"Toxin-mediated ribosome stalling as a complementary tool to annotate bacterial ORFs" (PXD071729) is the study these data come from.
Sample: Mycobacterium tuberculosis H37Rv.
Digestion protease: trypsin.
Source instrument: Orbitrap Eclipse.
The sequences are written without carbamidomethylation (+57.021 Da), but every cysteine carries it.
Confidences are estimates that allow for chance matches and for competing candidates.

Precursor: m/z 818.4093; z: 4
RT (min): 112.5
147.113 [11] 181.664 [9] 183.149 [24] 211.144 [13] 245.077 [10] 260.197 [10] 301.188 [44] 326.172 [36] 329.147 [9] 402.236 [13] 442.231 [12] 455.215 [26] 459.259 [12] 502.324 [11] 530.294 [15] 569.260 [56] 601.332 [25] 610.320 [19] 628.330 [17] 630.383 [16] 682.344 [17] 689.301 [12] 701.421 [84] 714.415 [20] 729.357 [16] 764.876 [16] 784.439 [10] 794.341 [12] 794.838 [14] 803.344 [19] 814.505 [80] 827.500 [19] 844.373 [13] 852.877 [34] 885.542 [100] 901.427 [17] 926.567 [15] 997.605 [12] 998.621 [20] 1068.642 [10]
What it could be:
1. GGNPLFQSHM[Oxidation]W[Trp->Kynurenin]DGSAVPIDENLAIAQELLK (prob. 30%)
Peaks accounted for:
m/z 147.113: y1 +K
m/z 260.197: y2 +L
m/z 502.324: y4 +EL
m/z 630.383: y5 +Q
m/z 701.421: y6 +A
m/z 814.505: y7 +I
m/z 885.542: y8 +A
m/z 998.621: y9 +L
m/z 803.344: b15^2
m/z 852.877: b16^2 +V
m/z 794.341: b15-H2O^2
m/z 183.149: int PL-CO
m/z 211.144: int PL
m/z 245.077: int DE
m/z 326.172: int PID
m/z 329.147: int AQE
m/z 442.231: int IAQE
m/z 455.215: int PIDE
m/z 569.260: int PIDEN
m/z 682.344: int PIDENL
m/z 794.838: b15-H2O^2 13C